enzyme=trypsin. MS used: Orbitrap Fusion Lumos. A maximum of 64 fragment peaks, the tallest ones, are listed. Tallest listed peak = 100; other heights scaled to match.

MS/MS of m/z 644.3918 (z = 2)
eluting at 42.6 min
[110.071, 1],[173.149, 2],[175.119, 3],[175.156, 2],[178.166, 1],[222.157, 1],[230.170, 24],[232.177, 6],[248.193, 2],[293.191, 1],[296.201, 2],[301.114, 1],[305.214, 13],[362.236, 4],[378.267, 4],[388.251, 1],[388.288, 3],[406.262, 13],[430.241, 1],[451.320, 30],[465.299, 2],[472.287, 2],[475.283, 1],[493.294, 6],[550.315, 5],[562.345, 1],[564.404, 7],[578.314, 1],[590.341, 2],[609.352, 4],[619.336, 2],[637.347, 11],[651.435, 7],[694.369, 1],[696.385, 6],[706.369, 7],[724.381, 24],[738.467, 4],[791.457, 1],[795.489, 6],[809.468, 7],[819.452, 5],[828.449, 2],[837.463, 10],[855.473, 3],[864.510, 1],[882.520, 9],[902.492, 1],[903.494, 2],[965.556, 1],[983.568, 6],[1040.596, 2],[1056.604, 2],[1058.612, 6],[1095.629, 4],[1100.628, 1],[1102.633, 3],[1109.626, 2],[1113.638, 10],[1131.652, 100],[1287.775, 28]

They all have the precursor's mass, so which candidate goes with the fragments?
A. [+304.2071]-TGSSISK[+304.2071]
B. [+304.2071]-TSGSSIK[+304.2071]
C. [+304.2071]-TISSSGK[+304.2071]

Option B, [+304.2071]-TSGSSIK[+304.2071]. How many b and y ions match? 8 for A, 12 for B and 4 for C.

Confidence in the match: 0.99
Marked peaks:
ion	m/z
y1	451.320
y2	564.404
y3	651.435
y4	738.467
y5	795.489
y6	882.520
b1	406.262
b2	493.294
b3	550.315
b4	637.347
b5	724.381
b6	837.463
y6-H2O	864.510
b2-H2O	475.283
b4-H2O	619.336
b5-H2O	706.369
b6-H2O	819.452
a1	378.267
a2	465.299
a4	609.352
a5	696.385
a6	809.468
precursor	1287.775
cleaved tag	305.214